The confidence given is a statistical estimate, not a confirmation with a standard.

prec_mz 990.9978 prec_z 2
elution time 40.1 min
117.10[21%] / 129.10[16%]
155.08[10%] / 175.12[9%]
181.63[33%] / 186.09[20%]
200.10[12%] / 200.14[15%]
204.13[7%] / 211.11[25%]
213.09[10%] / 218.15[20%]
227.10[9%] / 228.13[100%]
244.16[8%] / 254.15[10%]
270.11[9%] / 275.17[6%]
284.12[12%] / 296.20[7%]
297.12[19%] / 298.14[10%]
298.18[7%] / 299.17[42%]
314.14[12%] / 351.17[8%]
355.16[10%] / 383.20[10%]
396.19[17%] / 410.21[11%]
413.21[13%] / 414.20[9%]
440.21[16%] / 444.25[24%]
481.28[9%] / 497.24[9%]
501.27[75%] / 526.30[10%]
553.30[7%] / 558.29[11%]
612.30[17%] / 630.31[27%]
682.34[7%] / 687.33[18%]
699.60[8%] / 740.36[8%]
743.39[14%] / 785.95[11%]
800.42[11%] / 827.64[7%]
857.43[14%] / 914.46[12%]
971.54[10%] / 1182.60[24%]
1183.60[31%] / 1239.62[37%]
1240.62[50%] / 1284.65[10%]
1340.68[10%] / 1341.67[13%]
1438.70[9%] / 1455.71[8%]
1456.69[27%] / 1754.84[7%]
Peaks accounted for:
* 218.15 = y2 +AK
* 444.25 = y4 +PE
* 501.27 = y5 +G
* 630.31 = y6 +E
* 743.39 = y7 +I
* 857.43 = y8 +N
* 1239.62 = y11 +PD(cam)I
* 1340.68 = y12 +T
* 1455.71 = y13 +D
* 228.13 = b2 +VQ
* 299.17 = b3 +A
* 413.21 = b4 +N
* 526.30 = b5 +L
* 129.10 = y1-H2O
* 612.30 = y6-H2O
* 211.11 = b2-NH3
* 396.19 = b4-NH3
* 200.14 = a2
* 155.08 = internal GP
* 186.09 = internal AN
* 200.10 = internal QA
* 227.10 = internal PE
* 270.11 = internal PD(cam)
* 284.12 = internal EGP
* 298.14 = internal PEA
* 314.14 = internal QAN
* 355.16 = internal GPEA
* 1240.62 = y11 isotope
* 1341.67 = y12 isotope
Ranking: {"VQANLDTPD(cam)INIEGPEAK": "weak, 50%", "VQANLDTPDINIE(cam)GPEAK": "very weak, 10%"}
Observed mass: 1979.981 Da

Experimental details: The biological source of the sample is Mus musculus. The proteins were cleaved with trypsin. Measured on Orbitrap Eclipse (HCD).